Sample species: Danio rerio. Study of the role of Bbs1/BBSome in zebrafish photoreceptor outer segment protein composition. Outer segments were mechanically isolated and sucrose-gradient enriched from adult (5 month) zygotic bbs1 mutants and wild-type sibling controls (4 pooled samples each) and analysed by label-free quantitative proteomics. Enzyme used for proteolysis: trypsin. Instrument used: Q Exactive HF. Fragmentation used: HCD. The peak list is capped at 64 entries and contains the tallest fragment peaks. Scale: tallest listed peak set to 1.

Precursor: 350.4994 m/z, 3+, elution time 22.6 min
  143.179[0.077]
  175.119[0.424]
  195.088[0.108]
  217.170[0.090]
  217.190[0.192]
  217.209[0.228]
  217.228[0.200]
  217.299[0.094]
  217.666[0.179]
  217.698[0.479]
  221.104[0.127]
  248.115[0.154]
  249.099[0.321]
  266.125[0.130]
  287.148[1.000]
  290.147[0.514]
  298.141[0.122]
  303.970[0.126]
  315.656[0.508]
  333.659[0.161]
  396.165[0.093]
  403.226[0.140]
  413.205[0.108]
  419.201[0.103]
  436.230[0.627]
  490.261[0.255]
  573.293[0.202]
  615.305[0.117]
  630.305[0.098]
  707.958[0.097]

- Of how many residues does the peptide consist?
  Peptide length = 8 residues.

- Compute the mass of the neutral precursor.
  Neutral mass: 1048.476 Da; formula: (m/z − 1.00728) × 3.

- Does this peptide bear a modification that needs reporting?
  Modified: yes (oxidation on M4).

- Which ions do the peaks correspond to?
  175.12 [y1], 290.15 [y2], 403.23 [y3], 490.26 [y4], 266.13 [b2], 248.12 [b2-18], 249.10 [b2-17], 396.17 [b3-17]

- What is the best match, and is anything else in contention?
  QHFM[Oxidation]SIDR
Reliability: 0.99